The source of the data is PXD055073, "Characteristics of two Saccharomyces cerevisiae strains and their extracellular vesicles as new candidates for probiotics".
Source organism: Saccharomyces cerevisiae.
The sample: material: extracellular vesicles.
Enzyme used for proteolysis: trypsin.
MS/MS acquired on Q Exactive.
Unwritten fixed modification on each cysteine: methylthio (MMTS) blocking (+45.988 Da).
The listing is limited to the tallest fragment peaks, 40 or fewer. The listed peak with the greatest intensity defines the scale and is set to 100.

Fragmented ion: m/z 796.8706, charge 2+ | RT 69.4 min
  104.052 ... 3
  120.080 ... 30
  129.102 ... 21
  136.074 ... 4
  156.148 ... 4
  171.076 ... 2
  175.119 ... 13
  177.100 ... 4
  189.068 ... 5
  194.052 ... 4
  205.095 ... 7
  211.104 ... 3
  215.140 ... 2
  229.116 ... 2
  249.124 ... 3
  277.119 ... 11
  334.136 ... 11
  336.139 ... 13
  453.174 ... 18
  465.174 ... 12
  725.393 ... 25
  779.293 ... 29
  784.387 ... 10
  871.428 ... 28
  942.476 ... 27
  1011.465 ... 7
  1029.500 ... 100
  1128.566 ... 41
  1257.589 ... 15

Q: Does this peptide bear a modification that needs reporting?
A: No.

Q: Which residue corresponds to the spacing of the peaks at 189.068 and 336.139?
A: The peaks are 147.071 apart, matching phenylalanine (F) with residue mass 147.068.

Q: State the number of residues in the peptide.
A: Peptide length = 14 residues.

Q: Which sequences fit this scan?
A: MGFEVSASSFFLDR, probability 0.99

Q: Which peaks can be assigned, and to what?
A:
104.052 → M immonium
120.080 → F immonium
175.119 → y1
177.100 → int GF-CO
189.068 → b2
205.095 → int GF
229.116 → int EV
249.124 → int FE-CO
277.119 → int FE
336.139 → b3
465.174 → b4
784.387 → y6
871.428 → y7
942.476 → y8
1029.500 → y9
1128.566 → y10
1257.589 → y11